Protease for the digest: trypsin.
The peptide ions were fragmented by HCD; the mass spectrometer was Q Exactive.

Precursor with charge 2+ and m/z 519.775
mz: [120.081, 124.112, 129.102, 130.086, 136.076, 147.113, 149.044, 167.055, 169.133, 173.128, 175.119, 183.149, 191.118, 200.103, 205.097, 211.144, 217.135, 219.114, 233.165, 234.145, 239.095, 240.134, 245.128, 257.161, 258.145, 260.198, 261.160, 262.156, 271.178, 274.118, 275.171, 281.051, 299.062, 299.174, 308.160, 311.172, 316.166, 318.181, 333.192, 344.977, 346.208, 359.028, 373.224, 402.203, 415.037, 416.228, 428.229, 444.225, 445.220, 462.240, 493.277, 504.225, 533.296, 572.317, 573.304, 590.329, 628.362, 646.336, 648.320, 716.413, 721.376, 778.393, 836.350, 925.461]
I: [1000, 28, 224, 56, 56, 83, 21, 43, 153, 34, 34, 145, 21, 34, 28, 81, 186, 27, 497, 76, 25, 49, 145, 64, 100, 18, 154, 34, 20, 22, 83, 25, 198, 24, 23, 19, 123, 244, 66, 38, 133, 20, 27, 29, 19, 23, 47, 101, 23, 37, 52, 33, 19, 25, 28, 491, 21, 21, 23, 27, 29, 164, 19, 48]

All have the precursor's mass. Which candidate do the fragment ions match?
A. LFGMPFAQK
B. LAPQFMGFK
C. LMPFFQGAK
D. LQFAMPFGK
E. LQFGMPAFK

Candidate A.

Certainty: near certain
Peaks accounted for: imm. F = 120.08, y1-18 = 129.10, y1-17 = 130.09, y1 = 147.11, FA-28 internal = 191.12, AQ internal = 200.10, FG internal = 205.10, PF-28 internal = 217.14, FA internal = 219.11, a2 = 233.17, PF internal = 245.13, y2-18 = 257.16, y2-17 = 258.15, b2 = 261.16, y2 = 275.17, PFA internal = 316.17, b3 = 318.18, y3 = 346.21, PFAQ internal = 444.23, y4 = 493.28, y5-17 = 573.30, y5 = 590.33, y6 = 721.38, y7 = 778.39, y8 = 925.46